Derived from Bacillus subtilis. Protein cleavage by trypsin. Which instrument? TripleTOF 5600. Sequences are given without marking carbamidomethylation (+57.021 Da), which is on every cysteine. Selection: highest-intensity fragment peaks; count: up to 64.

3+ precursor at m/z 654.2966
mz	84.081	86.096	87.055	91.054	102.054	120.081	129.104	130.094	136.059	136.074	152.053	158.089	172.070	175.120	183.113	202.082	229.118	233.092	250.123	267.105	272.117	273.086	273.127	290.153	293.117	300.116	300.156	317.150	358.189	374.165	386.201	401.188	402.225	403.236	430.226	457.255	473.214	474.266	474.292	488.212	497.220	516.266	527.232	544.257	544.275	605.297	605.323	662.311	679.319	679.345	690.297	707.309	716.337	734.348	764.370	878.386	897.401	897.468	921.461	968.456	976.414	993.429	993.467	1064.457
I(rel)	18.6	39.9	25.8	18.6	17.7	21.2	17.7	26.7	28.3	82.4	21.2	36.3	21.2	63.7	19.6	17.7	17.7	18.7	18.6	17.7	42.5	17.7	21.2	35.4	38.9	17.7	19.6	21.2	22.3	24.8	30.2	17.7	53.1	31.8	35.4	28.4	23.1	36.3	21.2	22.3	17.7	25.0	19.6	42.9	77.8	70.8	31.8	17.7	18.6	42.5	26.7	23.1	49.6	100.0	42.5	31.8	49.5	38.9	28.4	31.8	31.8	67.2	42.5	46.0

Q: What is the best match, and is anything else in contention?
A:
1. RCLNYGNDAYEMALDR	high

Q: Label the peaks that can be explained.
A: {"y1": 175.120, "y3": 403.236, "y4": 474.266, "y5": 605.297, "y6": 734.348, "y7": 897.401, "y8": 968.456, "b3": 430.226, "b4": 544.275, "b7": 878.386, "b8": 993.429, "b8^2": 497.220, "b9": 1064.457, "y3-NH3": 386.201, "y6-H2O": 716.337, "b2-NH3": 300.116, "b4-NH3": 527.232, "b5-NH3": 690.297, "b6-NH3^2": 374.165, "b8-H2O^2": 488.212, "a3": 402.225, "internal LD": 229.118, "internal ALD": 300.156, "L/I immonium": 86.096, "N immonium": 87.055, "E immonium": 102.054, "Y immonium": 136.074}

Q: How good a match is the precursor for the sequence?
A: Using the theoretical m/z of 654.2929, one obtains an error of +5.7 ppm.